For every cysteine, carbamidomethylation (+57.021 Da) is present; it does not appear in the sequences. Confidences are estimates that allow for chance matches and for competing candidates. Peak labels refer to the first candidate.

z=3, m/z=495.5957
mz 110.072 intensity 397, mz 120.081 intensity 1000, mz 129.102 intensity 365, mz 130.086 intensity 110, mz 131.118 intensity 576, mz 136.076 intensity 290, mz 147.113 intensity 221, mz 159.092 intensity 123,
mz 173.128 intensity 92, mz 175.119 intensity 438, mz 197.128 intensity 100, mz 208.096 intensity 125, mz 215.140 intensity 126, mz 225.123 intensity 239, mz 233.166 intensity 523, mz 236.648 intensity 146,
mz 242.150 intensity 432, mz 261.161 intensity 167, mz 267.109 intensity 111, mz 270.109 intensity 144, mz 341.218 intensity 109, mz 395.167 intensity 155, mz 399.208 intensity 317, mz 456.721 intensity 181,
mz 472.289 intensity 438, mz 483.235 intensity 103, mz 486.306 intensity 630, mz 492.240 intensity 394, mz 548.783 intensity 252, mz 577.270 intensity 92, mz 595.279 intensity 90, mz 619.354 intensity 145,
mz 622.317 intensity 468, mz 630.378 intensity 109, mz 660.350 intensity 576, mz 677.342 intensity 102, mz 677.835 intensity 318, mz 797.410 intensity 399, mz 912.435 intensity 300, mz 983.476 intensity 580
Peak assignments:
147.113,y1
261.161,y2
622.317,y11++
242.150,b3
983.476,b10
129.102,y1-H2O
130.086,y1-NH3
Plausible peptides:
1. GALLEQAGQDIQNK (high, 90%)
Modified residues: none
Chemical formula: C62H105N19O23
Theoretical neutral mass: 1483.7631 Da
Bonds covered: 4 of 13
Measured neutral mass: 1483.765 Da
Residues the ladder does not order: G1-L3, L4-D10, I11-Q12

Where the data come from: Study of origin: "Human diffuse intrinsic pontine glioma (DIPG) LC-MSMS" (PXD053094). The sample material stems from Homo sapiens. Conditions of this sample: material: anti-Flag immunoprecipitate from whole-cell lysate; extract: Flag affinity pull-down, SDS-PAGE gel bands. The peptides come from proteins digested with trypsin. Instrument: Q Exactive HF (fragmentation by HCD).